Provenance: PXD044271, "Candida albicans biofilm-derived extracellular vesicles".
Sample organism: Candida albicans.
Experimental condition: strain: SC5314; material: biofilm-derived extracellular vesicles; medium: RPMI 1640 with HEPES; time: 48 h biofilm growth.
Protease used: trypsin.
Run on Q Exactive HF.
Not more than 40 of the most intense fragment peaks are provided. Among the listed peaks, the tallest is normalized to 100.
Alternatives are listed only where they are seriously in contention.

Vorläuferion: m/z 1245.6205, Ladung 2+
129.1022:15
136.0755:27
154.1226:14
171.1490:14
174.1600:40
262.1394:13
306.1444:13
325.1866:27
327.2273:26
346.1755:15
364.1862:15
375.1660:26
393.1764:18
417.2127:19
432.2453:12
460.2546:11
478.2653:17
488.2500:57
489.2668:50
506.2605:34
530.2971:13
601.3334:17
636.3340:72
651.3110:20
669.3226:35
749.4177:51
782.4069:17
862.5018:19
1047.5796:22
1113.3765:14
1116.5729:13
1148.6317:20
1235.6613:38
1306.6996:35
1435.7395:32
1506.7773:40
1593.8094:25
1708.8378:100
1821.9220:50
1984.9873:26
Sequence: AAYSLYLN[Deamidated]SAEASTGQIIFGGIDK
Match confidence: secure, 99%
Elemental formula: C112H172N26O38; Calculated mass: 2489.2326 Da; Backbone bonds with an ion: 18 of 23; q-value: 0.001; Organism: Candida albicans; Precursor neutral mass: 2489.226 Da
Ion assignments:
129.1022:15 "y1-H2O"
136.0755:27 "imm(Y)"
154.1226:14 "none"
171.1490:14 "none"
174.1600:40 "none"
262.1394:13 "y2"
306.1444:13 "b3"
325.1866:27 "none"
327.2273:26 "none"
346.1755:15 "internal-YSL-H2O"
364.1862:15 "internal-YSL"
375.1660:26 "b4-H2O"
393.1764:18 "b4"
417.2127:19 "none"
432.2453:12 "y4"
460.2546:11 "none"
478.2653:17 "a5"
488.2500:57 "b5-H2O"
489.2668:50 "y5"
506.2605:34 "b5"
530.2971:13 "none"
601.3334:17 "none"
636.3340:72 "y6"
651.3110:20 "b6-H2O"
669.3226:35 "b6"
749.4177:51 "y7"
782.4069:17 "b7"
862.5018:19 "y8"
1047.5796:22 "y10"
1113.3765:14 "none"
1116.5729:13 "none"
1148.6317:20 "y11"
1235.6613:38 "y12"
1306.6996:35 "y13"
1435.7395:32 "y14"
1506.7773:40 "y15"
1593.8094:25 "y16"
1708.8378:100 "y17"
1821.9220:50 "y18"
1984.9873:26 "y19"